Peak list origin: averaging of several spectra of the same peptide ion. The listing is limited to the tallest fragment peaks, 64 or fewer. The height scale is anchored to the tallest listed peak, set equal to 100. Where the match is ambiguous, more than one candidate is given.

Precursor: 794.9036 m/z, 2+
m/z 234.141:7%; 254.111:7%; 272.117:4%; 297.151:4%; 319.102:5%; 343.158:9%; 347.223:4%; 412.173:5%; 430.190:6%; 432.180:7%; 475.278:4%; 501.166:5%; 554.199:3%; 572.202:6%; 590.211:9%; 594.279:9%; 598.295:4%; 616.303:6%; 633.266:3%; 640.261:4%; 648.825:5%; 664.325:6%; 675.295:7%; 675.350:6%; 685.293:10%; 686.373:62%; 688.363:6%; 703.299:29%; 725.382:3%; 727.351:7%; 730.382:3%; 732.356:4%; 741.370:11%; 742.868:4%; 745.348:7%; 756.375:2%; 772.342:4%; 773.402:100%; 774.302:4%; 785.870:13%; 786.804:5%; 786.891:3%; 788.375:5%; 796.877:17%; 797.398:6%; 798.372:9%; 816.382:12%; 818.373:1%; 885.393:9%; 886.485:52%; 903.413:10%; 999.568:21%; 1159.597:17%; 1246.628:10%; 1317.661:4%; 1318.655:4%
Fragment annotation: y2 +SK at 234.14, y3 +I at 347.22, y4 +Q at 475.28, y6 +PN at 686.37, y7 +S at 773.40, y8 +I at 886.49, y9 +L at 999.57, y10 +C(cam) at 1159.60, y11 +S at 1246.63, y12 +A at 1317.66, y14 2+ +AA at 730.38, b3 +EAA at 272.12, b4 +A at 343.16, b5 +S at 430.19, b6 +C(cam) at 590.21, b7 +L at 703.30, b8 +I at 816.38, b9 +S at 903.41, y7-NH3 at 756.38, b3-H2O at 254.11, b5-H2O at 412.17, b6-H2O at 572.20, b7-H2O at 685.29, b8-H2O at 798.37, b9-H2O at 885.39, a7 at 675.30, a8 at 788.38, internal-ASC(cam) at 319.10, internal-ASC(cam)L at 432.18, y12 iso1 at 1318.66
Hits:
* EAAASC(cam)LISPNQISK - 99%
Mods: carbamidomethylation on C6 | Intensity explained: 74% | Backbone bonds with an ion: 11 of 14

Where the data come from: This sample is of Zea mays origin. The experiment used CID for fragmentation.